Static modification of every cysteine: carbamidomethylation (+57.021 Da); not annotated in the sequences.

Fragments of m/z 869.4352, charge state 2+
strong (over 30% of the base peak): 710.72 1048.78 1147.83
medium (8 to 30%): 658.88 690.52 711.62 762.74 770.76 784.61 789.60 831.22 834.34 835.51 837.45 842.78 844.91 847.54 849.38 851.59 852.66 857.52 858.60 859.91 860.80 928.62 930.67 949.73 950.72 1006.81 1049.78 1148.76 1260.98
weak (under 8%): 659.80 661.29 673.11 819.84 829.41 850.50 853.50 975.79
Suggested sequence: SM(ox)GADLVVDSGTESLLK
Probability: 90%
Not ruled out: none found
Mods: oxidation on M2
Precursor mass error: +3.2 ppm
Matched intensity: 34%
Backbone bonds with an ion: 4 of 16
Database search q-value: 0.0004
Protein: Enoyl reductase (ER) domain-containing protein (SELMODRAFT_182370, D8SSX4)
Taxon: Selaginella moellendorffii
Precursor neutral mass: 1736.856 Da
Annotation:
690.52 → b7 or y6
789.60 → b8
860.80 → precursor-H2O 2+
949.73 → y9
950.72 → y9 isotope
1048.78 → y10
1049.78 → y10 isotope
1147.83 → y11
1148.76 → y11 isotope
1260.98 → y12

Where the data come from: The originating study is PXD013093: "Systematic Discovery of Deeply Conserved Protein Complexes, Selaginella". The sample was prepared from Selaginella moellendorffii. Enzyme used for proteolysis: trypsin. Measured on Orbitrap Fusion Lumos. The fragment scans are low resolution (about ±0.5 m/z).